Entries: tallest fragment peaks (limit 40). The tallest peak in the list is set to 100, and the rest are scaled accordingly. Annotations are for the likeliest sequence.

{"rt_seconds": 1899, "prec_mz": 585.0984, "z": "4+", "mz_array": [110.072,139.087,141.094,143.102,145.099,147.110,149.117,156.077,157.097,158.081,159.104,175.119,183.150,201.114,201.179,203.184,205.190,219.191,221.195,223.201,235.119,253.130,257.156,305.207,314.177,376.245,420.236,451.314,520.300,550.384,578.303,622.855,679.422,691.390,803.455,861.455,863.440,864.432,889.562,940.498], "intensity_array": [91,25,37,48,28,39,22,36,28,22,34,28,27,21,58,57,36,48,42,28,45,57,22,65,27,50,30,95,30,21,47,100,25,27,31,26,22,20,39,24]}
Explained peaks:
451.314  y(1)
550.384  y(2)
679.422  y(3)
889.562  y(5)
420.236  b(1)
578.303  b(3)
691.390  b(4)
861.455  b(6)-H2O
110.072  imm(H)
305.207  cleaved tag
Potential peptides:
  [iTRAQ8plex]-DSALSTHK[iTRAQ8plex]PIEVK[iTRAQ8plex] (confidence 99%)
Elemental formula: C83[13C]21H177N26[15N]3O30
Theoretical neutral mass: 2336.3832 Da
Explained intensity: 30%
Bonds covered: 7 of 12
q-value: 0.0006

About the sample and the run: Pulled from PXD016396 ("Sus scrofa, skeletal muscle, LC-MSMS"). Source organism: Sus scrofa domesticus. Conditions of this sample: run type: fraction series; strain: Duroc x Landrace x Large White crossbred; material: longissimus dorsi skeletal muscle; multiplexed diets: control (1.31% lysine), lysine deficiency (0.83% lysine), lysine rescue, pooled reference; fraction: 14. The digestion used trypsin. Data were collected with HCD fragmentation on Orbitrap Fusion.